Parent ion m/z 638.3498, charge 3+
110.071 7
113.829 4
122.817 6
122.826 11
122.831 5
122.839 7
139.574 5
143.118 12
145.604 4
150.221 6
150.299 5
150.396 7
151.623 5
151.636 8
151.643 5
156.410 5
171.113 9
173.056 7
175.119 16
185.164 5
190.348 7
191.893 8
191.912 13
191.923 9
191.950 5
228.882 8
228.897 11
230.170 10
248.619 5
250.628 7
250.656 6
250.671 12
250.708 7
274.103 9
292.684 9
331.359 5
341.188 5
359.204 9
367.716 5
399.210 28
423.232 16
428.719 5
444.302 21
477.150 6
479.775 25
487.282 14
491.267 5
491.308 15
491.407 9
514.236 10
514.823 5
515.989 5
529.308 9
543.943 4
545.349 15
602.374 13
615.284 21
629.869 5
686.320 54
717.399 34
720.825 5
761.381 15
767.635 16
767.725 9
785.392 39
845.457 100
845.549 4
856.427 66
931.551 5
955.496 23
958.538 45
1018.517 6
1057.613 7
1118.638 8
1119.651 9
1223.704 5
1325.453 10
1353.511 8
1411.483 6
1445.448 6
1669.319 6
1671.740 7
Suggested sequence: (tmt)-TITGDQLVAVATDSHR 99%
Molecular formula: C78[13C]4H138N23[15N]O28
Calculated monoisotopic mass: 1912.0217 Da
Share of listed intensity explained: 55%
Bonds covered: 13 of 15
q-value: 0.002
Precursor neutral mass: 1912.028 Da
Peptide ends: one end was not made by the enzyme
Order not fixed by the main ion series: T1-I2, S14-H15
Fragment ions: 110.071: H immonium; 143.118: int(VA-CO); 171.113: int(VA); 173.056: int(GD); 175.119: y1; 230.170: whole tag; 248.619: y4-H2O^2; 274.103: int(TGD); 399.210: y3; 428.719: y8^2; 444.302: b2; 514.236: y4; 545.349: b3; 602.374: b4; 615.284: y5; 686.320: y6; 717.399: b5; 785.392: y7; 845.457: b6; 856.427: y8; 955.496: y9; 958.538: b7; 1057.613: b8

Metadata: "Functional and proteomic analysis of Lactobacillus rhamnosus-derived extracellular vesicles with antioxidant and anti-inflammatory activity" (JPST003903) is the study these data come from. Species of origin: Lacticaseibacillus rhamnosus. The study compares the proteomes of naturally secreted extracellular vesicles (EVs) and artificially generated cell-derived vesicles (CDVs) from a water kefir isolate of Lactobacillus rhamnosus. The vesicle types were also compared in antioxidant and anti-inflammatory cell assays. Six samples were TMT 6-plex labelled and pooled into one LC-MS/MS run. The sample: strain: BS-Pro-8 (KCTC 15876BP); material: bacterial vesicles (extracellular vesicles and cell-derived vesicles, pooled); method: TMT 6-plex, nano-LC C18, Orbitrap Exploris 480; tmt channels: extracellular vesicles and cell-derived vesicles. Peptides were produced with trypsin as the protease. Fragmentation by HCD.